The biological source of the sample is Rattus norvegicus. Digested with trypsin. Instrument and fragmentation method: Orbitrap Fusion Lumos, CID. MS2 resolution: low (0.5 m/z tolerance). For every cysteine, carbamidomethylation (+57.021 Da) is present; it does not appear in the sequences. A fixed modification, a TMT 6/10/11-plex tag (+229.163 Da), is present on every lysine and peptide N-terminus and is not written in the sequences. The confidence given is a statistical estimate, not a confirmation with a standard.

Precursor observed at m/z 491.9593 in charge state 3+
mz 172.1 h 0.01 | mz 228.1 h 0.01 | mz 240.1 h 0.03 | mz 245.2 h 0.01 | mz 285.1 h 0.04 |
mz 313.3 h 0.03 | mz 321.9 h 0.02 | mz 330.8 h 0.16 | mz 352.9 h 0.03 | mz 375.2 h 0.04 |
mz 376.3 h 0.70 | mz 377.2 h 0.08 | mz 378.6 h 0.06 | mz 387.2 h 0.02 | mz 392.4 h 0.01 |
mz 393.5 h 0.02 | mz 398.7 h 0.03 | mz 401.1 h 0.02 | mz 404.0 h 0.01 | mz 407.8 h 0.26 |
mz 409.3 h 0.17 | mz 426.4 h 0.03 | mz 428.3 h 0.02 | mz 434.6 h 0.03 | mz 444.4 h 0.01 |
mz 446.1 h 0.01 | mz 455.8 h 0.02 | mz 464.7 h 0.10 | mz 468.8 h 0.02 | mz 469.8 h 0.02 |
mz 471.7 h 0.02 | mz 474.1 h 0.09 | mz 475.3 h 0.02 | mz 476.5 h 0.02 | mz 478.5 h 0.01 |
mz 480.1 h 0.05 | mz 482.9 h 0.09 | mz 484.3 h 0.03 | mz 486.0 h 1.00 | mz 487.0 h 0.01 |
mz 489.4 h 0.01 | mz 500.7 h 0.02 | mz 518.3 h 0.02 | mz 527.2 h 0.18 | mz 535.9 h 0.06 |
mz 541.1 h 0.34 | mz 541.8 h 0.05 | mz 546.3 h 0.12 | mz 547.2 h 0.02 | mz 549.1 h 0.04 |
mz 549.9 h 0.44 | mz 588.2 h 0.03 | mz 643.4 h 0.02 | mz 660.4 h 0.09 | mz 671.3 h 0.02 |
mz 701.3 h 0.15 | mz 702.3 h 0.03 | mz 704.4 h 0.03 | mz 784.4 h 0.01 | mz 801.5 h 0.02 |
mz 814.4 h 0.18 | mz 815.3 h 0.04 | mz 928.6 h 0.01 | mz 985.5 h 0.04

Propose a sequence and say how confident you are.
NEDLINGIK
Match confidence: 99%
Runners-up: none

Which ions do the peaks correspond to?
y4 2+ at 330.8, y1 at 376.3, y1 isotope at 377.2, b5-H2O 2+ at 398.7, b5 2+ at 407.8, b6 2+ at 464.7, b7-H2O 2+ at 484.3, p-H2O 3+ at 486.0, b8-H2O 2+ at 541.1, y3 at 546.3, y3 isotope at 547.2, b8 2+ at 549.9, b3 at 588.2, y4-NH3 at 643.4, y4 at 660.4, b4 at 701.3, b4 isotope at 702.3, b5 at 814.4, b5 isotope at 815.3, b7 at 985.5

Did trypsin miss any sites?
None present.

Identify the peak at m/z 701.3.
The peak at m/z 701.3 is b4: the first 4 residues (NEDL), charge 1+.

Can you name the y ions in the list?
y1, y3 and y4.